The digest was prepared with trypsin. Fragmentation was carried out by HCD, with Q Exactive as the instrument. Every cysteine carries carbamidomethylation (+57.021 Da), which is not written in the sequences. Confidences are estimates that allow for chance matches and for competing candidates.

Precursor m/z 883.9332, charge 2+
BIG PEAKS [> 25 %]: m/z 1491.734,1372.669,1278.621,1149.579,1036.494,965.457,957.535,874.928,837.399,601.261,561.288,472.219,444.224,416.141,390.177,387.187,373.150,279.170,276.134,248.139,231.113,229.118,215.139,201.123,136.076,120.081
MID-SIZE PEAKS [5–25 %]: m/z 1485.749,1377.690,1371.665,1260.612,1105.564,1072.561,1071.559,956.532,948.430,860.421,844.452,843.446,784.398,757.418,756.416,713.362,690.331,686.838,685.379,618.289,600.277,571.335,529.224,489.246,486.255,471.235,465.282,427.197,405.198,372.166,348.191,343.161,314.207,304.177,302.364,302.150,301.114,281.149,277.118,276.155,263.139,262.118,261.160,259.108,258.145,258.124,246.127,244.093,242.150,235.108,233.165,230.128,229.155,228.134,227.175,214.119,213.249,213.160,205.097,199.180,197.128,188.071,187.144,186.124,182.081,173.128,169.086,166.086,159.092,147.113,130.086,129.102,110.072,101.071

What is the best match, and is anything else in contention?
QFNVEIAQFEGVEEK
Conf.: secure

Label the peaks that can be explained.
a1 at 101.071 | immonium F at 120.081 | y1-H2O at 129.102 | y1-NH3 at 130.086 | y1 at 147.113 | internal NV-CO at 186.124 | internal VE-CO at 201.123 | internal NV at 214.119 | internal VE at 229.118 | a2 at 248.139 | b2-H2O at 258.124 | y2-H2O at 258.145 | b2-NH3 at 259.108 | internal FN at 262.118 | b2 at 276.134 | y2 at 276.155 | internal FE at 277.118 | internal NVE at 343.161 | b3-H2O at 372.166 | b3-NH3 at 373.150 | y3-H2O at 387.187 | b3 at 390.177 | y3 at 405.198 | b4-H2O at 471.235 | b4-NH3 at 472.219 | y4-H2O at 486.255 | b4 at 489.246 | y5 at 561.288 | b5-H2O at 600.277 | b5-NH3 at 601.261 | b5 at 618.289 | y6 at 690.331 | b6-H2O at 713.362 | b7-H2O at 784.398 | y7 at 837.399 | precursor-H2O 2+ at 874.928 | y8-NH3 at 948.430 | y8 at 965.457 | y9 at 1036.494 | y10 at 1149.579 | y11-H2O at 1260.612 | y11 at 1278.621 | y12 at 1377.690

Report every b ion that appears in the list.
b2, b3, b4 and b5.

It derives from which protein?
Acyl-coenzyme A dehydrogenase (C3928_02155, A0A2S6F714), residues 403 to 417 (shared; other genes: 5).

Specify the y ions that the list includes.
y1, y2, y3, y5, y6, y7, y8, y9, y10, y11 and y12.